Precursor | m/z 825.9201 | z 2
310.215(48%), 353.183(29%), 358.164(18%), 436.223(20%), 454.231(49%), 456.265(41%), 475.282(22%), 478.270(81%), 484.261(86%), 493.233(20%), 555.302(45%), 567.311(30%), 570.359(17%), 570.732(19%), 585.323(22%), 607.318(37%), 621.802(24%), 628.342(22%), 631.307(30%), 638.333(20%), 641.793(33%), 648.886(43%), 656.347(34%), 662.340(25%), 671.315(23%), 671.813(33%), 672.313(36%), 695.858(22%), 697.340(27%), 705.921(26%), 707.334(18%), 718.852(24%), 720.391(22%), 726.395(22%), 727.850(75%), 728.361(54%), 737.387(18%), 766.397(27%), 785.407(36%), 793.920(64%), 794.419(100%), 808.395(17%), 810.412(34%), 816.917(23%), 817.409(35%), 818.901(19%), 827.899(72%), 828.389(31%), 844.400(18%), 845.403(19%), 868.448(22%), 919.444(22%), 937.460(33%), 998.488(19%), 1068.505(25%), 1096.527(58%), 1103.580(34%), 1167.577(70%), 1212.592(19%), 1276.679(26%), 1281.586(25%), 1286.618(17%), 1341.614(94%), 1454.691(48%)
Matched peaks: [(478.270, "y4"), (607.318, "y5 +E"), (720.391, "y6 +L"), (1096.527, "y9 +TQM[Oxidation]"), (1167.577, "y10 +A"), (1341.614, "y11 +C[Propionamide]"), (671.315, "y11++"), (1454.691, "y12 +I"), (727.850, "y12++"), (310.215, "b3 +PVI"), (484.261, "b4 +C[Propionamide]"), (555.302, "b5 +A"), (656.347, "b6 +T"), (1103.580, "y10-CH4SO"), (695.858, "y12-CH4SO++"), (718.852, "y12-H2O++"), (638.333, "b6-H2O"), (766.397, "b7-H2O"), (456.265, "a4"), (793.920, "parent-CH4SO++"), (816.917, "parent-H2O++"), (817.409, "parent-NH3++"), (671.813, "y11++ M+1"), (672.313, "y11++ M+2"), (794.419, "parent-CH4SO++ M+1")]
Shortlist:
#1 PVIC[Propionamide]ATQM[Oxidation]LESMIK: 99%
Modified residues: propionamide on C4 and oxidation on M8
Formula: C70H123N17O22S3
Calculated mass: 1649.8191 Da
Precursor mass error: +4.0 ppm
Backbone bonds with an ion: 8 of 13
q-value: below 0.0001
From protein: Pyruvate kinase PKM (PKM, P14618)
Position in protein: 323-336
Species: Homo sapiens
Residues the ladder does not order: P1-V2, Q7-M8, S11-K14

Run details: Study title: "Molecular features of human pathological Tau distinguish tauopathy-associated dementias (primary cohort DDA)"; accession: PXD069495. Taxon: Homo sapiens. Conditions of this sample: material: cerebral cortex; clinical group: chronic traumatic encephalopathy; extract: sarkosyl-insoluble fraction. The peptides result from digestion with trypsin. Acquisition was done on timsTOF Pro.